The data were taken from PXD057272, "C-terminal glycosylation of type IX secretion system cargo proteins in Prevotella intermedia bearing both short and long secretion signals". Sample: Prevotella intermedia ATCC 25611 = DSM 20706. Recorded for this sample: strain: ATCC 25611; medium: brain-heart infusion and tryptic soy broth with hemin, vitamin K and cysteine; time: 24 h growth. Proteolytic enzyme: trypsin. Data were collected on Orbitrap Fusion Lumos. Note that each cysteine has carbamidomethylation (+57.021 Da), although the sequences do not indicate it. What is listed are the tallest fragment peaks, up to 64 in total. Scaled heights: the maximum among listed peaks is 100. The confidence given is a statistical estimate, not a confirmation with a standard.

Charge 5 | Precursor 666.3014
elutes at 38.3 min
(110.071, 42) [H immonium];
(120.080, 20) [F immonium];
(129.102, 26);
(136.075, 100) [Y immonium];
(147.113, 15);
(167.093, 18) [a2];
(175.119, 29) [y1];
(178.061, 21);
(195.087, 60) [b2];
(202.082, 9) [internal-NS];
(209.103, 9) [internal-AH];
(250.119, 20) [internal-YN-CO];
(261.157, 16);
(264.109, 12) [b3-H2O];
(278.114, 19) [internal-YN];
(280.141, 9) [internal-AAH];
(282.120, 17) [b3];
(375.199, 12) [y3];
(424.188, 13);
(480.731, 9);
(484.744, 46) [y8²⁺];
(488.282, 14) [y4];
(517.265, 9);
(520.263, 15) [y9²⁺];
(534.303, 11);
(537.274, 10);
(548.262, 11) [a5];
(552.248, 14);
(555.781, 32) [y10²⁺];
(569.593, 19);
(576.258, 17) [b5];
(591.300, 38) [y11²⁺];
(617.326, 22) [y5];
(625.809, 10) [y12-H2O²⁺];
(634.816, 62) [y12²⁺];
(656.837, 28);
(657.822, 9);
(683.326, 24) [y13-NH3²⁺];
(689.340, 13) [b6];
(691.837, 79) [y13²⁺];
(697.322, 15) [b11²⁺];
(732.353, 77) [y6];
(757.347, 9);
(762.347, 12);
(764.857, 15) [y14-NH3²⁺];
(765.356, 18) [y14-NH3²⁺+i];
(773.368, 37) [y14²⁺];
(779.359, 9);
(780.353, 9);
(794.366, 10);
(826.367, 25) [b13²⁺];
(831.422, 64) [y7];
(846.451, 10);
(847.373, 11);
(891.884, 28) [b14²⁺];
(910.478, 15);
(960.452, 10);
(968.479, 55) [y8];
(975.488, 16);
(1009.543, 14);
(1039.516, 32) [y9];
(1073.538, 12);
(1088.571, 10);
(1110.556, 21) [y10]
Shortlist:
  GHSFFIM(+15.99)HEKYEEMYNSAAAHVDEIAER [0.98]
Formula: C146H211N39O47S2
Calculated monoisotopic mass: 3326.4761 Da
Mass error: -1.6 ppm
Cleavages seen: 19 of 27
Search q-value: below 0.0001
Measured neutral mass: 3326.471 Da
Order not shown by the fragments: G1-H2, M7-Y11, A26-E27